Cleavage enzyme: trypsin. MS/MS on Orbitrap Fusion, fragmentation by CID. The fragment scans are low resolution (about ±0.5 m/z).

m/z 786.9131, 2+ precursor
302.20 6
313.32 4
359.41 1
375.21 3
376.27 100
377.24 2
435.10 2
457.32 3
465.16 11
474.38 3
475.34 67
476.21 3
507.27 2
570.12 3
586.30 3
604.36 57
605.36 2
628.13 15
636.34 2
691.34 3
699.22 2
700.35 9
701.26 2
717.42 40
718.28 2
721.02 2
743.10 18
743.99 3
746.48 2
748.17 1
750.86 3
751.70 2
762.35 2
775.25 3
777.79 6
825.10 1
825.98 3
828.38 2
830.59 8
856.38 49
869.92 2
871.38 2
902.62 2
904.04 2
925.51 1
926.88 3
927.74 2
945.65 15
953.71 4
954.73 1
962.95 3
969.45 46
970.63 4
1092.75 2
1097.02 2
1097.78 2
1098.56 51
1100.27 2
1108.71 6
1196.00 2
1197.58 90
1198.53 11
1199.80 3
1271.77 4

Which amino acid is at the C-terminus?
Lysine, written K.

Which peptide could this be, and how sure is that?
(ac)-MQYYDILEVK(tmt)
Probability correct: 99%

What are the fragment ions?
y1 376.27, b9 1197.58, y2 475.34, y3 604.36, b8 1098.56, b6 856.38, b7 969.45, y4 717.42, b5 743.10, b4 628.13, y6 945.65, b3 465.16, b9 iso1 1198.53, y9^2 or y4-17 700.35, y5 830.59, y7 1108.71, b2 302.20, y8 1271.77, b7 iso1 970.63, y3-18 586.30, y2 iso1 476.21, y2-18 457.32, b5 iso1 743.99, a6 828.38, y8^2 636.34, y1 iso1 377.24, y3 iso1 605.36, y4 iso1 718.28

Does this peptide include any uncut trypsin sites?
Zero missed sites.

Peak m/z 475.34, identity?
At m/z 475.34: y2, corresponding to the last 2 residues (VK), charge 1+.